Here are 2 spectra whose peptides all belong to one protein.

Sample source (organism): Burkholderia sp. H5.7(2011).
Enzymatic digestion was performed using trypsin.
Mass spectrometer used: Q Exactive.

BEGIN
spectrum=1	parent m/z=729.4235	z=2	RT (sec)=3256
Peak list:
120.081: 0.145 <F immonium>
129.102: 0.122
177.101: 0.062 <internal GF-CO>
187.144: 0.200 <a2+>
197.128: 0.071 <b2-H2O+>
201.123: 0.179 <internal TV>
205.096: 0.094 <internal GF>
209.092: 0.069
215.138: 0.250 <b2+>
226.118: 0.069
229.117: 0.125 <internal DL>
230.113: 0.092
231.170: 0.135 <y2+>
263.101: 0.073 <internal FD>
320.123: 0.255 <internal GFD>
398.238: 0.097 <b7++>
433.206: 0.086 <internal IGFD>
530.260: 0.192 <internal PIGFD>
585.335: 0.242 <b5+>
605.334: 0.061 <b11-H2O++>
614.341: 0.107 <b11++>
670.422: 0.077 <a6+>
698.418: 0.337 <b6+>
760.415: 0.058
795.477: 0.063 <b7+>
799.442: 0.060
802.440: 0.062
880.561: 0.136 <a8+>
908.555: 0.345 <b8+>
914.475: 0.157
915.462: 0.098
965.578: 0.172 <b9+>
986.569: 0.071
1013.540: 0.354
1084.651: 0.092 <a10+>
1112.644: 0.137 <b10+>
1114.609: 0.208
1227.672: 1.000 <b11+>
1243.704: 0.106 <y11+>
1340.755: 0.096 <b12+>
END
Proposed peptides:
1. LTVDRLPIGFDLV - 99%

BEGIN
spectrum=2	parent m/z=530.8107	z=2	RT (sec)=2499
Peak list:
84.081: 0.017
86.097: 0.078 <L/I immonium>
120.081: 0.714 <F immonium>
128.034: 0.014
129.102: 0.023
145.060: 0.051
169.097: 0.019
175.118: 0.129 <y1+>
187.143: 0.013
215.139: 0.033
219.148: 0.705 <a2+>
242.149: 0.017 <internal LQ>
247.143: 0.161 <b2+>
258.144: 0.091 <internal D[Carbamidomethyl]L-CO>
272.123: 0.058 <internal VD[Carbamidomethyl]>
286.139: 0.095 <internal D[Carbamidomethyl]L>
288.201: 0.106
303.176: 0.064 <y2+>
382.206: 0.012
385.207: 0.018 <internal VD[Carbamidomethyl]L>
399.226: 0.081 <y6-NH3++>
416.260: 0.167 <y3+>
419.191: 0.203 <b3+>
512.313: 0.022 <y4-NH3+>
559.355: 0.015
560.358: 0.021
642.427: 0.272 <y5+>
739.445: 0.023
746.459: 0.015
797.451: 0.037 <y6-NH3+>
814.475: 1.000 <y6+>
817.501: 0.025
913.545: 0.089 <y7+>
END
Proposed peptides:
1. FVD[Carbamidomethyl]LLLQR - 90%

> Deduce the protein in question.
Uncharacterized protein (WK57_22430, A0A105NE31, Burkholderia ubonensis).

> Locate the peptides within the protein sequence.
FVDLLLQR (30-37), LTVDRLPIGFDLV (51-63).

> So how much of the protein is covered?
The peptides include 21 of the 64 residues of the protein (33%).